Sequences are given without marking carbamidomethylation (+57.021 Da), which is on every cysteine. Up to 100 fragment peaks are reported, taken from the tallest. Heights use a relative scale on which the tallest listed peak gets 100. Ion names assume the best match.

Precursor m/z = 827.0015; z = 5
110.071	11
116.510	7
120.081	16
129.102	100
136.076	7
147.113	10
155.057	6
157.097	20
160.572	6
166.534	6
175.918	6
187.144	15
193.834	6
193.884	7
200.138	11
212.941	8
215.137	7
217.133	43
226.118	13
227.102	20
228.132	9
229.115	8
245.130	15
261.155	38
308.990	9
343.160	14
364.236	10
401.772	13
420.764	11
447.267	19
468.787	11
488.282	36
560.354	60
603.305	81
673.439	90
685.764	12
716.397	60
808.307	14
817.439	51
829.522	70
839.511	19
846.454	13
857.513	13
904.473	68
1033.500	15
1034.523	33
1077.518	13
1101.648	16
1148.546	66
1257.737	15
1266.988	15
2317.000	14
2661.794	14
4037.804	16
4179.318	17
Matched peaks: a2+ 129.102, int PVLHLI 673.439, y5+ 603.305, b8+ 829.522, y8+ 904.473, y10+ 1148.546, int PVLHL 560.354, y6+ 716.397, y7+ 817.439, int PF-CO 217.133, y2+ 261.155, y4+ 488.282, int PE 227.102, b2+ 157.097, int PVLH 447.267, F immonium 120.081, int PF 245.130, int TI-CO 187.144, b12+ 1257.737, p++++ 1033.500, int NLD 343.160, int NL-CO 200.138, H immonium 110.071, y1+ 147.113, int LHL 364.236, int NL 228.132, int TI 215.137
Top candidate: GVPVLHLIPSPFPEVWHTM[+15.9949]DDNEENLDESTIDNLNK (strong)
Modified residues: oxidation on M19; Share of listed intensity explained: 74%; Bond coverage: 11 of 35; Order taken from the database: G1-V2, P3-I8, P9-F12, P13-L26, D27-E28, N33-L34

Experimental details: Sample from Homo sapiens. Protease used: trypsin. Fragmentation mode: HCD.